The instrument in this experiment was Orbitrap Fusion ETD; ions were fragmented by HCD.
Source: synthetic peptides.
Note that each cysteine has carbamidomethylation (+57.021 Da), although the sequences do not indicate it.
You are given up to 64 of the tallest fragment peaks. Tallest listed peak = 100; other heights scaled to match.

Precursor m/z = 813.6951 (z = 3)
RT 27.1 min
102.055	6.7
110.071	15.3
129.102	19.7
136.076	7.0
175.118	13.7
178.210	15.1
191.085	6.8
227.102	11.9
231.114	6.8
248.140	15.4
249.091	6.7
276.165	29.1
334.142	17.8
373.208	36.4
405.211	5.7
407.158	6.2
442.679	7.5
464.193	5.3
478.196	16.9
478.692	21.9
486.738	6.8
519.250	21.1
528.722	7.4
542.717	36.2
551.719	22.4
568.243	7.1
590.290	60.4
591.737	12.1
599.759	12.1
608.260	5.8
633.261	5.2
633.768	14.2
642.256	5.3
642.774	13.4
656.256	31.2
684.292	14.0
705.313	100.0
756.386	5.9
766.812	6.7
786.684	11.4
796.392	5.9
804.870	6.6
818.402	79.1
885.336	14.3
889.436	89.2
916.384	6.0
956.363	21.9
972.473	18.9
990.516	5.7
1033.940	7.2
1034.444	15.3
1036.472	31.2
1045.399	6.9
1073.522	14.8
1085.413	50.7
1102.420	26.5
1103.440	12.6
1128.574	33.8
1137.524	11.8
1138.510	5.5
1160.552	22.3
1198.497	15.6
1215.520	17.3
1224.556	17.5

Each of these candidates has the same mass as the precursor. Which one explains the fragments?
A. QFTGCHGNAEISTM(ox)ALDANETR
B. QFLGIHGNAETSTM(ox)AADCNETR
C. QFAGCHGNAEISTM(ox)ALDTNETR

A, QFTGCHGNAEISTM(ox)ALDANETR.

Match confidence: almost certain, 99%
Interpreted peaks: 102.06 (imm E), 110.07 (imm H), 175.12 (y1), 248.14 (a2), 249.09 (int. TM(ox)), 276.17 (y2), 405.21 (y3), 407.16 (int. STM(ox)A), 442.68 (b8-H2O^2), 478.20 (b9-H2O^2), 478.69 (b9-NH3^2), 519.25 (y4), 542.72 (b10-H2O^2), 551.72 (b10^2), 590.29 (y5), 599.76 (b11-NH3^2), 608.26 (b11^2), 642.77 (b12-H2O^2), 705.31 (y6), 766.81 (b14-H2O^2), 818.40 (y7), 885.34 (b8-NH3), 889.44 (y8), 916.38 (b17-H2O^2), 956.36 (b9-NH3), 972.47 (y9-CH4SO), 1036.47 (y9), 1073.52 (y10-CH4SO), 1085.41 (b10-NH3), 1102.42 (b10), 1103.44 (b10 M+1), 1137.52 (y10), 1138.51 (y10 M+1), 1160.55 (y11-CH4SO), 1198.50 (b11-NH3), 1215.52 (b11), 1224.56 (y11)